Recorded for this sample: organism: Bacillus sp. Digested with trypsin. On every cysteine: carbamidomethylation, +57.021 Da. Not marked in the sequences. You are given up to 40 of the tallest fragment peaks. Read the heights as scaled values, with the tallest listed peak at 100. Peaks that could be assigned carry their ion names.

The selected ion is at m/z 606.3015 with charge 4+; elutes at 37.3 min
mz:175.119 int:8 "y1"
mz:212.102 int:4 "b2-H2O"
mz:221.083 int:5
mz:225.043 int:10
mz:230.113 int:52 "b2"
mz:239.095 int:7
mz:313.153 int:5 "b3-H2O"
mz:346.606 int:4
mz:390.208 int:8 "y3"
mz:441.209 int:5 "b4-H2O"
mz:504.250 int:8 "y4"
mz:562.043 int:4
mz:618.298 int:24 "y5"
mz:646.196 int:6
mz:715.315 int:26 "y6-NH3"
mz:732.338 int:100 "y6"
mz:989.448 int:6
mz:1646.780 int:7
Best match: TQTQLQQQHLENQINNNSQR
Confidence in the match: 90%
Other contenders: none close
Mods: none
Backbone bonds with an ion: 6 of 19
Neutral mass: 2421.177 Da